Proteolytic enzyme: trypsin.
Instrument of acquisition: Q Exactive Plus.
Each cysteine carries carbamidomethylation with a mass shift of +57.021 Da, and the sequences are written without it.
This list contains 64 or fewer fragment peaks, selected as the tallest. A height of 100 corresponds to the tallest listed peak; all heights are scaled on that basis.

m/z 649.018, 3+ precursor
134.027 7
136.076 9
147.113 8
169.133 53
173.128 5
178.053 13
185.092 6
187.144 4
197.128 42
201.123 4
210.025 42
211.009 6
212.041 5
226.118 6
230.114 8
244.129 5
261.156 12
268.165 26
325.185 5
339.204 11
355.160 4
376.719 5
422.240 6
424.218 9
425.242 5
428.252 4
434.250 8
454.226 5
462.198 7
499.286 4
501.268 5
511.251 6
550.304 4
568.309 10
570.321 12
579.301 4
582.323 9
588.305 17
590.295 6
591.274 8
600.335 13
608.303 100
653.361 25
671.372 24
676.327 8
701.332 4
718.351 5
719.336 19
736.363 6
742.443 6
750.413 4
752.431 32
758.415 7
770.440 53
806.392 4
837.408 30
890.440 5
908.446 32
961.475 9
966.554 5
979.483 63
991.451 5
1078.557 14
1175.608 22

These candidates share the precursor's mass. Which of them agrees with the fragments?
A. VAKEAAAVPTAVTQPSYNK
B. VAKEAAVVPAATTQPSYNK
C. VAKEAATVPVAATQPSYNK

VAKEAATVPVAATQPSYNK, choice C.

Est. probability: 0.99
Peak labels:
136.076  imm Y
147.113  y1
169.133  VP-CO internal
173.128  TV-CO internal
185.092  PS internal
197.128  VP internal
201.123  TV internal
226.118  QP internal
230.114  TQ internal
244.129  y2-NH3
261.156  y2
268.165  PVA internal
339.204  PVAA internal
376.719  b8-H2O(2+)
424.218  y3
425.242  b9-H2O(2+)
428.252  b4
434.250  b9(2+)
462.198  PSYN internal
499.286  b5
511.251  y4
568.309  PVAATQ internal
570.321  b6
579.301  y11-H2O(2+)
588.305  y11(2+)
590.295  y5-H2O
591.274  y5-NH3
608.303  y5
653.361  b7-H2O
671.372  b7
718.351  y6-H2O
719.336  y6-NH3
736.363  y6
742.443  a8
752.431  b8-H2O
770.440  b8
837.408  y7
890.440  y8-H2O
908.446  y8
961.475  y9-H2O
966.554  b10
979.483  y9
1078.557  y10
1175.608  y11